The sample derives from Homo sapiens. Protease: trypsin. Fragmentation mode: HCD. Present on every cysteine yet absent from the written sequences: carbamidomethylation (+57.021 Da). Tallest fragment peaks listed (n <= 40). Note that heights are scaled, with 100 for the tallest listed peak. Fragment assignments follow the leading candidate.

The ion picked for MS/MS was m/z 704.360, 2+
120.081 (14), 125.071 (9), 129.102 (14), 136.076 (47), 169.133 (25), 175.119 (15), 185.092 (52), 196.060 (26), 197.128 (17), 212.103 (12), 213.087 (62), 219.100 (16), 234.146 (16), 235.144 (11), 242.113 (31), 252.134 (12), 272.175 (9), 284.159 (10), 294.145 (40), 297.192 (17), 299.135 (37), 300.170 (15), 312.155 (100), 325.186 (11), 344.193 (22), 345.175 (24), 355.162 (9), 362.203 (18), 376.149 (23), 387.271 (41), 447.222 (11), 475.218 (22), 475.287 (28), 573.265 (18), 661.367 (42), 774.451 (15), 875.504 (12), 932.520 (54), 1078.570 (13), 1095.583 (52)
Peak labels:
| m/z | ion |
|---|---|
| 234.146 | y2 +SK |
| 362.203 | y3 +Q |
| 475.287 | y4 +L |
| 661.367 | y5 +W |
| 774.451 | y6 +I |
| 875.504 | y7 +T |
| 932.520 | y8 +G |
| 1095.583 | y9 +Y |
| 213.087 | b2 +DP |
| 312.155 | b3 +V |
| 475.218 | b4 +Y |
| 129.102 | y1-H2O |
| 344.193 | y3-H2O |
| 345.175 | y3-NH3 |
| 294.145 | b3-H2O |
| 185.092 | a2 |
| 284.159 | a3 |
| 447.222 | a4 |
| 169.133 | internal PV-CO |
| 197.128 | internal PV |
| 272.175 | internal IW-CO |
| 300.170 | internal IW |
| 136.076 | Imm-Y |
Hits:
1. DPVYGTIWLQSK with an M+1 precursor: 90%
Mods: none; Share of listed intensity explained: 69%; Cleavages seen: 9 of 11; Source protein: Dynein axonemal intermediate chain 2 (DNAI2, Q9GZS0); Species: Homo sapiens; Neutral mass: 1406.705 Da (M+1 peak); Stretches of unproven order: D1-P2, S11-K12